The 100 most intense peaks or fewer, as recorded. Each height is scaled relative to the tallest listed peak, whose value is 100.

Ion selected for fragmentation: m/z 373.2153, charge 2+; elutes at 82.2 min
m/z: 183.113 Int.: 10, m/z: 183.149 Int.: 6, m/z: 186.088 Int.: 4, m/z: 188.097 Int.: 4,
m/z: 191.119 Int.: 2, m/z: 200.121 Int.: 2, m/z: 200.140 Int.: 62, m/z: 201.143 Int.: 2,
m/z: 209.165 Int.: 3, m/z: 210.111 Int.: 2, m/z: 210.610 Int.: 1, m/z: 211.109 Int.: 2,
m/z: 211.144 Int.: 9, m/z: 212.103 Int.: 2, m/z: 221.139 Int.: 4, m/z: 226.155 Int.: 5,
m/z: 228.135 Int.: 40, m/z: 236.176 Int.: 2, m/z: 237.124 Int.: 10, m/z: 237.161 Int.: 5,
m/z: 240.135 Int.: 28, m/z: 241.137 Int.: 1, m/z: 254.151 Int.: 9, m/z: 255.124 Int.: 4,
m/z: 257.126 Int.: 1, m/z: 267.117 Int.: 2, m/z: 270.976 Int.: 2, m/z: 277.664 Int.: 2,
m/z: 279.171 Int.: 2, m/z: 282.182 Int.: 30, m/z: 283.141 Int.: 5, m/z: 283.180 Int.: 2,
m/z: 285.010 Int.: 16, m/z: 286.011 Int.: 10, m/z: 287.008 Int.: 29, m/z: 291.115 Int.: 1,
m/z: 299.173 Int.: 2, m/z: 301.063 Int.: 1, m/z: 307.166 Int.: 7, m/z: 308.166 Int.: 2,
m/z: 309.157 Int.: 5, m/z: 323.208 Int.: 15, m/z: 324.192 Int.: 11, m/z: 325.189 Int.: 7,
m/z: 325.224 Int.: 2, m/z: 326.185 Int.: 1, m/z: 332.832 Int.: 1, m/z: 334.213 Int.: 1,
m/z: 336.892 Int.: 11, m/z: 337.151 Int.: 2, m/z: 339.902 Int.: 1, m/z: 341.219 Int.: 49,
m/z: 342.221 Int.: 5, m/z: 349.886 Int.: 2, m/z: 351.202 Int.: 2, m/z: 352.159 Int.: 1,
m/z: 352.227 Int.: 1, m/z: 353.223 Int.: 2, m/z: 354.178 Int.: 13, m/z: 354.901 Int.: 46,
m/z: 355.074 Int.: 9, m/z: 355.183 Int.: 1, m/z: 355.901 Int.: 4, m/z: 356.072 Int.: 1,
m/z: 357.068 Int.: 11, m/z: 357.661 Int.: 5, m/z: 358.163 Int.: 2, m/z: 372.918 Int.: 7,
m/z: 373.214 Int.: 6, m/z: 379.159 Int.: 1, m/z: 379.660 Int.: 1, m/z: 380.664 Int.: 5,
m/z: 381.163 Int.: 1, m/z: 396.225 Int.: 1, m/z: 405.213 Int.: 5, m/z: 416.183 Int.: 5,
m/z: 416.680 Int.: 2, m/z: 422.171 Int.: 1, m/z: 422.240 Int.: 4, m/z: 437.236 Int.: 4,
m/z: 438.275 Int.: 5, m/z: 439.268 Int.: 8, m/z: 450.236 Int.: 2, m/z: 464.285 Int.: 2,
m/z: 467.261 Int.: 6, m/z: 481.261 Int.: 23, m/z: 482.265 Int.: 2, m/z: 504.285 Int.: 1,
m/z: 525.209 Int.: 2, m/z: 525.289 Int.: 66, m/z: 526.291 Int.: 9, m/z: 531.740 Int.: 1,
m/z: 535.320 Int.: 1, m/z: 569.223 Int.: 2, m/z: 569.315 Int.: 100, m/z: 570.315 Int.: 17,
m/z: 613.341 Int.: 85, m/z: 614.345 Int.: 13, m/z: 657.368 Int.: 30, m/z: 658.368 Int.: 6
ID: NLLPAAF [85%]
PTMs: none; Elemental formula: C36H56N8O9; Calculated monoisotopic mass: 744.4170 Da; Measured neutral mass: 744.416 Da; Residues whose order the peaks leave open: N1-L2, A6-F7
Peak annotations: 200.140 -> a2, 201.143 -> a2 13C, 211.109 -> b2-NH3, 228.135 -> b2, 237.124 -> y2, 240.135 -> PAA internal, 241.137 -> PAA internal 13C, 282.182 -> LPA internal, 323.208 -> b3-H2O, 324.192 -> b3-NH3, 341.219 -> b3, 342.221 -> b3 13C, 373.214 -> precursor++, 405.213 -> y4, 438.275 -> b4

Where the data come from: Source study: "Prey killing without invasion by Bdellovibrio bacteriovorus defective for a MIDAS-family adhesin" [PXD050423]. Recorded for this sample: organism: Escherichia coli prey with Bdellovibrio bacteriovorus predator; strain: B. bacteriovorus HD100 Δbd0875 on E. coli S17-1; material: empty bdelloplasts enriched by Percoll gradient; genotype: predator deletion of bd0875 (MIDAS adhesin). The sample was digested using trypsin. Mass spectrometer: Q Exactive. Fragmentation method: HCD.